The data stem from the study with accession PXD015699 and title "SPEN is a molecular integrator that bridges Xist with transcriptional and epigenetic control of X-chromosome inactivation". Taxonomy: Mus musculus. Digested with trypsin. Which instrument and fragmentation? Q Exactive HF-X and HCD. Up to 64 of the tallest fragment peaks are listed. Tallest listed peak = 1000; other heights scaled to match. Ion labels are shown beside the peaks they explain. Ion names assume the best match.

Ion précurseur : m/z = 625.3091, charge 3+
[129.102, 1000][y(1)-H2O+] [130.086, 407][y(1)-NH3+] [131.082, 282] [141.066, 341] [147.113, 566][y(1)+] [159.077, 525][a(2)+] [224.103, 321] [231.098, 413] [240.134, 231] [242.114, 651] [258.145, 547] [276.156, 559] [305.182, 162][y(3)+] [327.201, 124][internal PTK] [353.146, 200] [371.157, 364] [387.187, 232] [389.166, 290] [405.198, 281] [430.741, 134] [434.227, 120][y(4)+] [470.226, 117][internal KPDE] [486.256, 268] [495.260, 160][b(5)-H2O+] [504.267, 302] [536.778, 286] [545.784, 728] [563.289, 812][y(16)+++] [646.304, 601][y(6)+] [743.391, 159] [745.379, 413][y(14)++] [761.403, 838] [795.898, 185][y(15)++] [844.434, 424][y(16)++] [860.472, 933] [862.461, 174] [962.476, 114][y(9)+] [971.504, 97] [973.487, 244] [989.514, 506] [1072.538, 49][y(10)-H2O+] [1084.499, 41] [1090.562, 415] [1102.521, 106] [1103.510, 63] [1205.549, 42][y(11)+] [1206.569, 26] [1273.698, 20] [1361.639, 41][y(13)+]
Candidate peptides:
  ADPTKGVDQTSKPDETGK (99%)
Modifications: none
Calculated monoisotopic mass: 1872.9065 Da
Explained intensity: 37%
Backbone bonds with an ion: 10 of 17
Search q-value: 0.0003
Protein's organism: Mus musculus
Residues the ladder does not order: A1-D2, G6-V7, D8-Q9, T10-K12, P13-D14, T16-G17
Probably mixed in: GTTEVEKVEEK, 2+, precursor 624.82. Ions: y(2)+ 276.16, b(4)+ 389.17, y(3)+ 405.20, y(4)+ 504.27, y(6)+ 761.40, y(7)+ 860.47, b(9)+ 973.49, y(8)+ 989.51, y(9)+ 1090.56, b(10)+ 1102.52